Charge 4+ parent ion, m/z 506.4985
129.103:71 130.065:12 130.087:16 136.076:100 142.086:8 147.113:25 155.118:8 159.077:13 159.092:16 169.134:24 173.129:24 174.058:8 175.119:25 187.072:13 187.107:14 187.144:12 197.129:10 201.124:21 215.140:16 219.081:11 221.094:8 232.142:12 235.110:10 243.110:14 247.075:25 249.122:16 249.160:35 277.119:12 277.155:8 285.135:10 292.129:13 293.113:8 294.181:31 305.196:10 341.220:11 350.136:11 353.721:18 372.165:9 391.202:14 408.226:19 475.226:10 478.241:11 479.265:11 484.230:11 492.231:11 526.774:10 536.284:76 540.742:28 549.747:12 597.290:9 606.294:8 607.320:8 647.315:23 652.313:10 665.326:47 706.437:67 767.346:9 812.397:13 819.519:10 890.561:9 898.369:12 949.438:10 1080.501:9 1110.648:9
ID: MDAQEHK[+58.0055]ISLFEGANFK (leaning)
Measured neutral mass: 2021.965 Da
Annotation:
| m/z | ion |
|---|---|
| 129.10 | y1-18 |
| 130.09 | y1-17 |
| 147.11 | y1 |
| 219.08 | a2 |
| 243.11 | int(GAN) |
| 247.08 | b2 |
| 277.16 | y2-17 |
| 294.18 | y2 |
| 391.20 | y3-17 |
| 408.23 | y3 |
| 479.27 | y4 |
| 536.28 | y5 |
| 540.74 | b9-18^2 |
| 549.75 | b9^2 |
| 597.29 | b10-18^2 |
| 606.29 | b10^2 |
| 647.32 | y6-18 |
| 665.33 | y6 |
| 812.40 | y7 |
| 898.37 | b7 |

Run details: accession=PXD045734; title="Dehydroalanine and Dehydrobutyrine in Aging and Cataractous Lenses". The sample material stems from Homo sapiens. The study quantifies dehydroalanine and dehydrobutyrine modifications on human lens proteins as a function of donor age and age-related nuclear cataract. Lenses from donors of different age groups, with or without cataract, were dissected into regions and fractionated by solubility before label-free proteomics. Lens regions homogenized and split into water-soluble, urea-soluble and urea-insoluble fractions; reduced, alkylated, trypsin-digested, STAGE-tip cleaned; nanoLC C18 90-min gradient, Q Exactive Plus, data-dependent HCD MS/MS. The sample: material: lens fiber cells; extract: urea-soluble fraction; lens region: inner nucleus. enzyme=trypsin. For these spectra the fragmentation method was HCD.